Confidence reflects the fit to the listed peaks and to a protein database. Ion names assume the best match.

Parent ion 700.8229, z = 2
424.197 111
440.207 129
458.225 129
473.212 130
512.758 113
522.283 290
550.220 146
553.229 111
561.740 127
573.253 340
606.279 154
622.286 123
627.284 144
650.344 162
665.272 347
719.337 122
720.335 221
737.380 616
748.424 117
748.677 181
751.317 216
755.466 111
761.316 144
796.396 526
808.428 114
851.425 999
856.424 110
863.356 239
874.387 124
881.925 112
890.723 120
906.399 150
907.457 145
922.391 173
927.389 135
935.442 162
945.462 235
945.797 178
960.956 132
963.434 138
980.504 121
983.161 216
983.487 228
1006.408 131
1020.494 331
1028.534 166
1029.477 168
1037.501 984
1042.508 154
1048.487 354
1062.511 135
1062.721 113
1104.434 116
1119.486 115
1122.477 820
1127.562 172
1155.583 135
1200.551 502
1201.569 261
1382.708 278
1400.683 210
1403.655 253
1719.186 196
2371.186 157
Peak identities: y4 (522.28); y5 +Q (650.34); y6 +S (737.38); y7 +N (851.43); y8 +W (1037.50); y9 +Y (1200.55); b4 (550.22); b6 +NS (751.32); b9 +QKD (1122.48); b9^2 (561.74); y6-NH3 (720.34); y8-NH3 (1020.49); b9-H2O (1104.43); b9-NH3^2 (553.23); internal-NSQK (458.23); y9 13C (1201.57)
Hits:
- AEYWNSQKDFL: 99%
Modified residues: none
Elemental formula: C65H89N15O20
Calculated mass: 1399.6408 Da
Intensity explained: 42%
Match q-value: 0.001
Protein: HLA class II histocompatibility antigen, DR beta 5 chain (HLA-DRB5, Q30154)
Observed mass: 1399.631 Da
Order not shown by the fragments: A1-E2, K8-D9, F10-L11

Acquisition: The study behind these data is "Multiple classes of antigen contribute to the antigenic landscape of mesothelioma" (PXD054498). organism=Homo sapiens. The sample: material: pleural effusion cells; clinical group: epithelioid malignant pleural mesothelioma; extract: HLA class I peptides (W6/32 immunoprecipitation). No protease was used to prepare these peptides. What were the spectra measured on? Bruker Daltonics timsTOF series.